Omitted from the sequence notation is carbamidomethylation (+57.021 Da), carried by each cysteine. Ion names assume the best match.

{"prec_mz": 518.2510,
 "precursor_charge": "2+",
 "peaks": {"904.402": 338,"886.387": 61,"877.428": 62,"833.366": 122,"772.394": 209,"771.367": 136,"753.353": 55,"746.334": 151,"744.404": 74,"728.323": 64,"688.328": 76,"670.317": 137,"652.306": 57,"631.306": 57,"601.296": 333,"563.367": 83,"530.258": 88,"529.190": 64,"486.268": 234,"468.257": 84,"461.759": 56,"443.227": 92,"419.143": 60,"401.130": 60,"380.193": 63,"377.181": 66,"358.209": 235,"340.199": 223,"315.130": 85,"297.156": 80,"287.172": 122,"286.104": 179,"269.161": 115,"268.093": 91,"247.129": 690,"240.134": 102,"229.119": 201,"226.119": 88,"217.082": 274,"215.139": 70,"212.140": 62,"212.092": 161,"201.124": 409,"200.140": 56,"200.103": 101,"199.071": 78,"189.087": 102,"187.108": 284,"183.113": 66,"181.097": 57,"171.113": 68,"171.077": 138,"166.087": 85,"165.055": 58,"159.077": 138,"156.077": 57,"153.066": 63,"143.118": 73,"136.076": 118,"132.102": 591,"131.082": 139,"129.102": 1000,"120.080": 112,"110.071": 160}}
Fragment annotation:
y1	132.102
y2	247.129
y8	877.428
b2	159.077
b3	287.172
b4	358.209
b5	486.268
b6	601.296
b7	688.328
b9	904.402
y2-H2O	229.119
b3-H2O	269.161
b4-H2O	340.199
b5-H2O	468.257
b7-H2O	670.317
b8-H2O	771.367
b9-H2O	886.387
a2	131.082
internal ST-H2O	171.077
internal ST	189.087
internal TD-H2O	199.071
internal AQ	200.103
internal KA	200.140
internal TD	217.082
internal AQD	315.130
internal DSTD	419.143
internal KAQD	443.227
First choice: ASKAQDSTDL (0.99)
Modified residues: none | Calculated monoisotopic mass: 1034.4880 Da | Precursor error: -0.6 ppm | Taxon: Caenorhabditis elegans | Measured neutral mass: 1034.487 Da

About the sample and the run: Sample: Caenorhabditis elegans. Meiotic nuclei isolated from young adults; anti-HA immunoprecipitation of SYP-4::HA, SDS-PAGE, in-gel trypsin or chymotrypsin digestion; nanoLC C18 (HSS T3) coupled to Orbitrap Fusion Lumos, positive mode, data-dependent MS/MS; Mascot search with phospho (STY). Sample details: strain: syp-4::ha(ie29); gfp::cosa-1(meIs8); genotype: HA-tagged SYP-4, GFP-tagged COSA-1; material: meiotic nuclei from germline; time: young adult (48 hours after L1); medium: peptone-enriched nematode growth medium with E. coli OP50; treatment: bait: anti-HA antibody (SYP-4::HA); extract: anti-HA immunoprecipitation, in-gel digestion. The enzyme used for digestion was chymotrypsin.